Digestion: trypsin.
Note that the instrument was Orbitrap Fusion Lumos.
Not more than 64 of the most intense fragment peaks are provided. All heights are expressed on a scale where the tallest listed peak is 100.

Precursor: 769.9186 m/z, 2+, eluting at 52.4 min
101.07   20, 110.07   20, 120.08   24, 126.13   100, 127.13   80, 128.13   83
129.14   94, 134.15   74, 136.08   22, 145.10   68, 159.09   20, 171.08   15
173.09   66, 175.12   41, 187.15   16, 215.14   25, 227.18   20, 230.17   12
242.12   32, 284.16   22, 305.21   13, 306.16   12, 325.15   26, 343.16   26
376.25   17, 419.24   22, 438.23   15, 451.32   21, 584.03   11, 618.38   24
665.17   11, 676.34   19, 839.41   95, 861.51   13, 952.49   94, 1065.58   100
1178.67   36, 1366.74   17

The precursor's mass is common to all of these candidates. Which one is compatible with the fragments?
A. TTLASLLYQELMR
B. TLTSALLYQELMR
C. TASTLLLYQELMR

Result: C, TASTLLLYQELMR. b and y ions that find a matching peak: 7 for A, 8 for B and 10 for C.

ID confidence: near certain
Explained peaks:
imm Q: 101.07
imm Y: 136.08
a2: 145.10
b2: 173.09
y1: 175.12
internal TL-CO: 187.15
internal TL: 215.14
internal LL: 227.18
b3-H2O: 242.12
y2: 306.16
b4-H2O: 343.16
y3: 419.24
y5: 676.34
y6: 839.41
y7: 952.49
y8: 1065.58
y9: 1178.67
y11: 1366.74